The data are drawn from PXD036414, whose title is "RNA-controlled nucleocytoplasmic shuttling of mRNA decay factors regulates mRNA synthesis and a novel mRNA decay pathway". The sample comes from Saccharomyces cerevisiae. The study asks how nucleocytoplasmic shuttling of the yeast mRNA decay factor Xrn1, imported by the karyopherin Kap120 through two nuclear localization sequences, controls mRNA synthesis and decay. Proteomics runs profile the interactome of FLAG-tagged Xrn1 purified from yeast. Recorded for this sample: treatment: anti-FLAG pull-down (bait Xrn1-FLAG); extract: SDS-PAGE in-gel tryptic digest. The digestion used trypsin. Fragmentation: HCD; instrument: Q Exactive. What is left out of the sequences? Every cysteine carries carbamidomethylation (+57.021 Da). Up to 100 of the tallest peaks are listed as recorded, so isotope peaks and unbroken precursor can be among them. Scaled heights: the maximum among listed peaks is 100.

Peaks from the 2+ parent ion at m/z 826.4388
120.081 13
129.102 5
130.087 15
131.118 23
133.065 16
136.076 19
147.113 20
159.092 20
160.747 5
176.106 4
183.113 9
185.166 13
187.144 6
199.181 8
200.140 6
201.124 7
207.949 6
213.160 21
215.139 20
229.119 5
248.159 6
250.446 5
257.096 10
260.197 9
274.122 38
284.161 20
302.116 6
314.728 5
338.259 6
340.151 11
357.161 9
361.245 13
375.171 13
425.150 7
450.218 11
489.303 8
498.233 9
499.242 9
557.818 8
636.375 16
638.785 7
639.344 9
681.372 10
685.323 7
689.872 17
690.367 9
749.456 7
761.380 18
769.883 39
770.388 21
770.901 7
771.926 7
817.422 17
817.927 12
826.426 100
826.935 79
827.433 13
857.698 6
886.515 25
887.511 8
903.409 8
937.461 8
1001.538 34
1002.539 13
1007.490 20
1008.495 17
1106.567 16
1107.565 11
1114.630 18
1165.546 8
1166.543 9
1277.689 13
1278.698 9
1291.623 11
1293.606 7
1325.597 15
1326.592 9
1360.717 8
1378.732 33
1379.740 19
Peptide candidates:
- ICTYIDHLFQTIK (90%)
PTMs: only the fixed ones
Elemental formula: C76H118N18O21S
Intensity explained: 66%
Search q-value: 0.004
Species: Saccharomyces cerevisiae
Order taken from the database: none
Marked peaks: immonium F = 120.081 | y1-H2O = 129.102 | y1-NH3 = 130.087 | immonium Y = 136.076 | y1 = 147.113 | TI-CO internal = 187.144 | ID-CO internal = 201.124 | TI internal = 215.139 | ID internal = 229.119 | y2 = 260.197 | b2 = 274.122 | b3-H2O = 357.161 | y3 = 361.245 | b3 = 375.171 | CTY internal = 425.150 | y4 = 489.303 | y9++ = 557.818 | y5 = 636.375 | y10++ = 639.344 | y11++ = 689.872 | y11++ iso1 = 690.367 | y6 = 749.456 | y12-NH3++ = 761.380 | y12++ = 769.883 | y12++ iso1 = 770.388 | prec-H2O++ = 817.422 | prec-H2O++ iso1 = 817.927 | prec++ = 826.426 | prec++ iso1 = 826.935 | prec++ iso2 = 827.433 | y7 = 886.515 | y7 iso1 = 887.511 | b7 = 903.409 | y8 = 1001.538 | y8 iso1 = 1002.539 | y9 = 1114.630 | y10 = 1277.689 | y10 iso1 = 1278.698 | b10 = 1291.623 | y11-H2O = 1360.717 | y11 = 1378.732 | y11 iso1 = 1379.740